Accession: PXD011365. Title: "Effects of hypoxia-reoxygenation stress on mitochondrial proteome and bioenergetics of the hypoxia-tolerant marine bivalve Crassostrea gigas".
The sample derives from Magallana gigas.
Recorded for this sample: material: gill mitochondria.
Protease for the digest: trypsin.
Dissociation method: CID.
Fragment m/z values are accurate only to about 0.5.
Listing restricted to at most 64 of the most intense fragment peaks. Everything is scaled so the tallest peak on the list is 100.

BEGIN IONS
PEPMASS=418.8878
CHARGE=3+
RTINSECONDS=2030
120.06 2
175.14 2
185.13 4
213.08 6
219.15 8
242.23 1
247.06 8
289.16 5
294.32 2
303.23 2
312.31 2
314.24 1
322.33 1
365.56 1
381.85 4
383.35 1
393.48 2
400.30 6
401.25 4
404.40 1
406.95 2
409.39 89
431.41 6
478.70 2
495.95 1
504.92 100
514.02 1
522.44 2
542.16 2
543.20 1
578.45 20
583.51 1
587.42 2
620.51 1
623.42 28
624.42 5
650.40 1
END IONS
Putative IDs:
1) VFFVSEKEGGR (confidence 99%)
Modifications: none | Calculated mass: 1253.6404 Da | Bond coverage: 5 of 10 | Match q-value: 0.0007 | Measured neutral mass: 1253.642 Da | Stretches of unproven order: S5-E8, G9-R11
Annotation: Imm-F = 120.06; a_2 = 219.15; b_2 = 247.06; y_3 = 289.16; y_7(2+) = 381.85; y_4-H2O = 400.30; y_8(2+) = 431.41; y_9(2+) = 504.92; y_10(2+) = 578.45